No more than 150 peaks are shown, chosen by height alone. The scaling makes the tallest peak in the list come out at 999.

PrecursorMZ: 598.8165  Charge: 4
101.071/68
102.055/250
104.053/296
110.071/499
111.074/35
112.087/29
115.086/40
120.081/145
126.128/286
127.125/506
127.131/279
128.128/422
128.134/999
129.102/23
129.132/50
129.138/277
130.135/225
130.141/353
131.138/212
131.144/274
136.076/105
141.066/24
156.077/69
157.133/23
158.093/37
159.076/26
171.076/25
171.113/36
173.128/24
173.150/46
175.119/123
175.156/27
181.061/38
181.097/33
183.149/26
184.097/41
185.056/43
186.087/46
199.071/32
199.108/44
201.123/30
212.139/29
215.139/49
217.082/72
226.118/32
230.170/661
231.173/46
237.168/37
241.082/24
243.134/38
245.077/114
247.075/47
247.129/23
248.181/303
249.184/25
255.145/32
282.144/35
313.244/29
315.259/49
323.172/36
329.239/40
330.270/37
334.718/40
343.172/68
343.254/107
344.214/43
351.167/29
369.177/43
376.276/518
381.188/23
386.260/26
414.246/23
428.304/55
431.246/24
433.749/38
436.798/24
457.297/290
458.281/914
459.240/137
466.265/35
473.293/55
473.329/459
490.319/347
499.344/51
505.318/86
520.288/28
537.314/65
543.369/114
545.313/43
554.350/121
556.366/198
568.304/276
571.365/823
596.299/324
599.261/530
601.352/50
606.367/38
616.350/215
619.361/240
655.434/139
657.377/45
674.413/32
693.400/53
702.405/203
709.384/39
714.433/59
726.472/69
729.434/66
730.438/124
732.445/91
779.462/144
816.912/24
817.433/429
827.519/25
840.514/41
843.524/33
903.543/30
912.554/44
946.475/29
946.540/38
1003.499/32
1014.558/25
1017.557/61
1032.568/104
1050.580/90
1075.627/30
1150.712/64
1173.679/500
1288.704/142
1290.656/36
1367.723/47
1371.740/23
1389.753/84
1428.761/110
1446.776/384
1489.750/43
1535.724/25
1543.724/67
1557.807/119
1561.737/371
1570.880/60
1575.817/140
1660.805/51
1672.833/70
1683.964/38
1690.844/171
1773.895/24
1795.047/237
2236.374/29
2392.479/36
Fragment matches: 376.276 y1, 490.319 y2, 619.361 y3, 732.445 y4, 946.540 y6, 1173.679 y8, 1288.704 y9, 1389.753 y10, 1446.776 y11, 1575.817 y12, 1690.844 y13, 343.254 b1, 458.281 b2, 571.365 b3, 702.405 b4, 817.433 b5, 946.475 b6, 1003.499 b7, 1561.737 b12, 1660.805 b13, 1773.895 b14, 473.293 y2-NH3, 601.352 y3-H2O, 714.433 y4-H2O, 1371.740 y10-H2O, 1428.761 y11-H2O, 1557.807 y12-H2O, 1672.833 y13-H2O, 1543.724 b12-H2O, 315.259 a1, 543.369 a3, 674.413 a4, 141.066 internal-GT-H2O, 159.076 internal-GT, 199.071 internal-TD-H2O, 215.139 internal-LE-CO, 217.082 internal-TD, 243.134 internal-LE, 245.077 internal-DE, 247.075 internal-MD, 343.172 internal-DAR, 102.055 imm. E, 104.053 imm. M, 112.087 imm. R-NH3, 230.170 cleaved tag, 126.128 reporter, 127.125 reporter, 127.131 reporter, 128.128 reporter, 128.134 reporter, 129.132 reporter, 129.138 reporter, 130.135 reporter, 130.141 reporter, 131.138 reporter, 131.144 reporter, 231.173 cleaved tag M+1
Suggested sequence: [+229.1629]-LDLMDEGTDARDVLENK[+229.1629] (0.99)
Mods: a TMT 6/10/11-plex tag on the N-terminus and a TMT 6/10/11-plex tag on K17
Share of listed intensity explained: 62%
Backbone bonds with an ion: 15 of 16
Order not shown by the fragments: A10-R11

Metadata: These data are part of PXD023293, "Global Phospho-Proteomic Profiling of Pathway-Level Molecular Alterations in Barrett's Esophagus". Organism of origin: Homo sapiens. Experimental condition: material: esophageal biopsy; multiplexed: Barrett's esophagus, paired adjacent normal and non-Barrett's control biopsies. Proteins were digested with trypsin. The spectra were recorded on Q Exactive HF-X. Charge deconvolution was applied to those fragments whose charge was readable.